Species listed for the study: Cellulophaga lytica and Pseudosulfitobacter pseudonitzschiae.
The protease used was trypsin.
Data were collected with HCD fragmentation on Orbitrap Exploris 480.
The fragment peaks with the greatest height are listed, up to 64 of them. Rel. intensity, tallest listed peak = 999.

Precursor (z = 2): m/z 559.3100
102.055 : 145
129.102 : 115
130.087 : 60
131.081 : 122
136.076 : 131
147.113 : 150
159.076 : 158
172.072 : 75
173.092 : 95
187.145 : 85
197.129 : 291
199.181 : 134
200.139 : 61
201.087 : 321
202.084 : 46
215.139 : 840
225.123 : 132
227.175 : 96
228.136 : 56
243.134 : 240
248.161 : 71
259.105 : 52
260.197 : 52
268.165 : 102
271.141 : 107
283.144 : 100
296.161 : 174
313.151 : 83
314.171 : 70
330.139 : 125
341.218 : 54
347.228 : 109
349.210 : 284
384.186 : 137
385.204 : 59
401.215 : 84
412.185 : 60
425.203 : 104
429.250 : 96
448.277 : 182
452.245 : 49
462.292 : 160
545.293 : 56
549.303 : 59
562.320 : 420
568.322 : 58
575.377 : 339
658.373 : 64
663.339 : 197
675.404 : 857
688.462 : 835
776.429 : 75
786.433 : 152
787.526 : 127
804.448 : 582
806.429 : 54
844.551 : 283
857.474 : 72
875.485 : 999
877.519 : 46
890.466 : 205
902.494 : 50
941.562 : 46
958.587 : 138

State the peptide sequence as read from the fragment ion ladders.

The precursor sits at m/z 559.3100 with charge 2+, so the neutral mass is 1116.605 Da.

Stepping through the y ions from the C-terminus, beginning from water plus a proton (19.018):
y1 147.113: +128.095 = K
y2 260.197: +113.084 = L/I
y3 347.228: +87.031 = S
y4 448.277: +101.049 = T
y5 562.320: +114.043 = N
y6 675.404: +113.084 = L/I
y7 804.448: +129.044 = E
y8 875.485: +71.037 = A
From: last y ion; to: whole peptide (MH+); difference: 242.13 = a gap that fits E + L/I, or K + N (order open)

The b-ion series, read from the N-terminus, with a start of 1.007 (one proton):
b2 243.134: +242.127 = a gap that fits E + L/I, or K + N (order open)
b3 314.171: +71.037 = A

Putting the steps together: [242.127 Da]AELNTSLK. This is not a full sequence. Any L could be I.

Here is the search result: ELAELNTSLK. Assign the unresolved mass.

EL accounts for the 242.127 gap (calc. 242.127).
The peptide's calculated mass is 1116.603 Da.

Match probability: 0.99
Ions assigned: y1 at 147.113 | y2 at 260.197 | y3 at 347.228 | y4 at 448.277 | y5 at 562.320 | y6 at 675.404 | y7 at 804.448 | y8 at 875.485 | b2 at 243.134 | b3 at 314.171 | y1-H2O at 129.102 | y1-NH3 at 130.087 | y5-NH3 at 545.293 | y6-NH3 at 658.373 | y7-H2O at 786.433 | y8-H2O at 857.474 | b2-H2O at 225.123 | b3-H2O at 296.161 | b4-H2O at 425.203 | a1 at 102.055 | a2 at 215.139 | int AE-CO at 173.092 | int LN-CO at 200.139 | int AE at 201.087 | int LN at 228.136
Probably co-isolated: ASNGVILITTK (2+, m/z 558.84): b2 at 159.076 | y2 at 248.161 | b4 at 330.139 | y3 at 349.210 | y4 at 462.292 | y5 at 575.377 | y6 at 688.462 | y7 at 787.526 | y8 at 844.551